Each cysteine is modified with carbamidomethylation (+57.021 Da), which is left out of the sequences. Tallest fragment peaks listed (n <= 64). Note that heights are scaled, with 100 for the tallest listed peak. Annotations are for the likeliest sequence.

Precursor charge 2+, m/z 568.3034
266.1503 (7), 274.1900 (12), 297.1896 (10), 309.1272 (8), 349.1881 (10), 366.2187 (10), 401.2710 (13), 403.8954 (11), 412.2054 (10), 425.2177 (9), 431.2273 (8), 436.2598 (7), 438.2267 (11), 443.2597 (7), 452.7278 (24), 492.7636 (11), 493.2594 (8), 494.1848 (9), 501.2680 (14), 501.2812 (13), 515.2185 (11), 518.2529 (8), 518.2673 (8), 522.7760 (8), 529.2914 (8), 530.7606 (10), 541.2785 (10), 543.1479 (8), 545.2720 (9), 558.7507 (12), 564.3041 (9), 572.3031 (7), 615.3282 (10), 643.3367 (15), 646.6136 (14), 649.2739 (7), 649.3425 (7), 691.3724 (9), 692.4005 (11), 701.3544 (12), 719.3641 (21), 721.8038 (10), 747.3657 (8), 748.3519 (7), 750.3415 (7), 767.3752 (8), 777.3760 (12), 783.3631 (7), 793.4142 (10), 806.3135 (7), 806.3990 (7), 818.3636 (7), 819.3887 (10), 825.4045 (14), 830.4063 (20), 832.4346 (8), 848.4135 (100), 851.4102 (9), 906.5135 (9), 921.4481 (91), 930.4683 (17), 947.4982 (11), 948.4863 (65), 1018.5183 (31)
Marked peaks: 564.3041 = y5 | 501.2680 = b5 | 572.3031 = b6 | 719.3641 = b7 | 848.4135 = b8 | 947.4982 = b9 | 1018.5183 = b10 | 701.3544 = b7-18 | 830.4063 = b8-18 | 930.4683 = b9-17 | 691.3724 = a7
Peptide call: AKTEAAFEVAV [99%]
PTMs: none | Molecular formula: C51H82N12O17 | Cleavages seen: 6 of 10 | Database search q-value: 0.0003 | Precursor neutral mass: 1134.592 Da | Order not shown by the fragments: A1-A5

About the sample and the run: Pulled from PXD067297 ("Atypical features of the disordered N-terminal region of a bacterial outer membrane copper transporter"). Sample source (organism): Caulobacter vibrioides NA1000. Recorded for this sample: strain: NA1000; medium: PYE. Protein cleavage by trypsin. Spectra from timsTOF Pro.